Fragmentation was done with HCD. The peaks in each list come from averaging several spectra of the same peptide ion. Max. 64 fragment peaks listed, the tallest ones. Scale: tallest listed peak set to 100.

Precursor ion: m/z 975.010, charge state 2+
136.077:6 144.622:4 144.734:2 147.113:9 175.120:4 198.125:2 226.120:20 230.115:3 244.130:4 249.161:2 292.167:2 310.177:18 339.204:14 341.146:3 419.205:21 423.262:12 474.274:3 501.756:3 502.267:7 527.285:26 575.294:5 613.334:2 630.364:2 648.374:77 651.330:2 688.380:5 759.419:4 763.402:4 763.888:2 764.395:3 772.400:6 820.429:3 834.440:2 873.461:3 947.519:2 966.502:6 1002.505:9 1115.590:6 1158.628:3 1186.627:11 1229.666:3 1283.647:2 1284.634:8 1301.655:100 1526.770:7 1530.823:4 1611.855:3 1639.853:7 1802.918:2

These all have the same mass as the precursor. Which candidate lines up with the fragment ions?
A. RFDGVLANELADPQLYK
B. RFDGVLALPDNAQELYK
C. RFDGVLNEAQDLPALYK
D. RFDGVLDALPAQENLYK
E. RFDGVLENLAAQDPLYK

A, which is RFDGVLANELADPQLYK.

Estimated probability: 99%
Peak annotations:
136.077: Imm-Y
147.113: y1
198.125: internal PQ-CO
226.120: internal PQ
292.167: y2-H2O
310.177: y2
339.204: internal PQL
341.146: internal DPQ
419.205: b3
423.262: y3
501.756: b9++
502.267: internal PQLY
575.294: b5
648.374: y5
651.330: b12++
688.380: b6
759.419: b7
763.402: y6
763.888: b14++
764.395: b14++ 13C
820.429: b15++
834.440: y7
873.461: b8
947.519: y8
966.502: precursor-NH3++
1002.505: b9
1115.590: b10
1158.628: a11
1186.627: b11
1283.647: b12-H2O
1284.634: b12-NH3
1301.655: b12
1526.770: b14
1530.823: y14
1611.855: a15
1639.853: b15
1802.918: b16